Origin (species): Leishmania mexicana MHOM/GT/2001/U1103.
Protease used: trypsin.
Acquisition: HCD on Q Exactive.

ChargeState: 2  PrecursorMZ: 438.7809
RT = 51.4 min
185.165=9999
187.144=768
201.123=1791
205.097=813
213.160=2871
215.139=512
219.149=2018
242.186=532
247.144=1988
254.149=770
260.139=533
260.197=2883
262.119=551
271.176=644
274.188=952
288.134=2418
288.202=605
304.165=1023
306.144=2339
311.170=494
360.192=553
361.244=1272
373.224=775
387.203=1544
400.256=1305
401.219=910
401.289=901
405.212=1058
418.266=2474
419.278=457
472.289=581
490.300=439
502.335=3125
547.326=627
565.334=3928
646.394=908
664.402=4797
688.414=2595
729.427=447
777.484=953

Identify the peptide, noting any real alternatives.
VIVFGTLK (confident, 99%)

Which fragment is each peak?
260.197 y(2), 361.244 y(3), 418.266 y(4), 565.334 y(5), 664.402 y(6), 777.484 y(7), 213.160 b(2), 242.186 y(2)-18, 400.256 y(4)-18, 201.123 y(4)-17^2+, 547.326 y(5)-18, 646.394 y(6)-18, 185.165 a(2), 187.144 internal-TL-28, 205.097 internal-FG, 215.139 internal-TL, 219.149 internal-VF-28, 247.144 internal-VF, 288.134 internal-FGT-18, 304.165 internal-VFG, 306.144 internal-FGT, 405.212 internal-VFGT

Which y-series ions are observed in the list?
y2, y3, y4, y5, y6 and y7.

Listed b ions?
b2.

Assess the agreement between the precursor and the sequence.
The theoretical value, m/z 438.7813, yields a relative error of -0.9 ppm.

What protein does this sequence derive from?
ATP-dependent RNA helicase (LMXM_21_0610, E9AV28), residues 413 to 420.